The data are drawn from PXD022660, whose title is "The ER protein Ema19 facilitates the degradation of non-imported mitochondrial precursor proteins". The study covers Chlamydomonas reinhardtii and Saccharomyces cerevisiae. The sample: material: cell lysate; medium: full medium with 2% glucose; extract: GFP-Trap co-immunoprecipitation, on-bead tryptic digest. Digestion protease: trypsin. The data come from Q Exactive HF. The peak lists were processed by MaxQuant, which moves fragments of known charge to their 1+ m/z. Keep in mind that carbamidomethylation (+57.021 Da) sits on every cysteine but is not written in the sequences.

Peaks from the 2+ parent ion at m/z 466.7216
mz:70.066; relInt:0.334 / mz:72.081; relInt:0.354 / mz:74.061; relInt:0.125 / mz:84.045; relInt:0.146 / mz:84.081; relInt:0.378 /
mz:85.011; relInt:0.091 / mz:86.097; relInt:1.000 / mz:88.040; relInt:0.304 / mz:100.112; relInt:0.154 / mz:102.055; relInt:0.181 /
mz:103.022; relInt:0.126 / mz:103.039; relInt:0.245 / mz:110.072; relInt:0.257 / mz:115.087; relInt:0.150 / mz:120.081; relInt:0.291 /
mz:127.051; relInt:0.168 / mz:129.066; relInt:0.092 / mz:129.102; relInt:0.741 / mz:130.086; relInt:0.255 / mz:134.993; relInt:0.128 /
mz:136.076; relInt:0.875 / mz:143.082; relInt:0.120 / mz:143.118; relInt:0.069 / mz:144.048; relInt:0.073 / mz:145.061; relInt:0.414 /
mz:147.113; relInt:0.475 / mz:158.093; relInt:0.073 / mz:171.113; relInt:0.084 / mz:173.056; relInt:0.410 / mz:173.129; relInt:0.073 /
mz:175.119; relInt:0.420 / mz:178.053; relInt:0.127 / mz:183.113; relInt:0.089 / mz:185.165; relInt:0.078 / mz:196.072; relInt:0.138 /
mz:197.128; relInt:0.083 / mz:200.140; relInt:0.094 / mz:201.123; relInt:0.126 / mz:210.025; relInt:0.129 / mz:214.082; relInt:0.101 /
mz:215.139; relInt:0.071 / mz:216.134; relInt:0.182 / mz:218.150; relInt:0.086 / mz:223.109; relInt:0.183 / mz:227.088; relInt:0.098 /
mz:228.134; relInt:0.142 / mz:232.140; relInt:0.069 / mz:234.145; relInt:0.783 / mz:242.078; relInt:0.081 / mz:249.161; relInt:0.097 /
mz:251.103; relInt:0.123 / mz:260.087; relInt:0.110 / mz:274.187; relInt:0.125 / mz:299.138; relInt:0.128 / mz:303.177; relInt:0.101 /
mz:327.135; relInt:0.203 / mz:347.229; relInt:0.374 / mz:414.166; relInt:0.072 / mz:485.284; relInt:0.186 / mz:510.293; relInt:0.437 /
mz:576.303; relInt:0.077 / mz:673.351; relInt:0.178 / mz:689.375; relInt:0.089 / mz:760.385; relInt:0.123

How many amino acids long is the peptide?
Number of residues: 8.

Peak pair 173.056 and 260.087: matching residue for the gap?
Delta = 87.031; match: serine (S) (residue mass 87.032).

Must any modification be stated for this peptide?
Modifications to report: none.

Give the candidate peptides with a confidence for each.
DGSYYLSK
P(correct): 0.99

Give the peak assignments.
86.097 (imm L/I), 136.076 (imm Y), 234.145 (y(2)+), 129.102 (y(1)-H2O+), 147.113 (y(1)+), 510.293 (y(4)+), 145.061 (a(2)+), 173.056 (b(2)+), 84.081 (imm K-NH3), 347.229 (y(3)+), 88.040 (a(1)+), 130.086 (y(1)-NH3+), 327.135 (internal-YY), 223.109 (internal-SY-CO), 216.134 (y(2)-H2O+), 673.351 (y(5)+), 299.138 (internal-YY-CO), 201.123 (internal-LS), 760.385 (y(6)+), 251.103 (internal-SY), 260.087 (b(3)+), 183.113 (internal-LS-H2O), 242.078 (b(3)-H2O+), 173.129 (internal-LS-CO), 414.166 (internal-SYY)

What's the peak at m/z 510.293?
The identity of the m/z 510.293 peak is y(4)+: the last 4 residues (YLSK), charge 1+.

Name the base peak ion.
The ion at m/z 86.097 is imm L/I, corresponding to the immonium ion of leucine or isoleucine.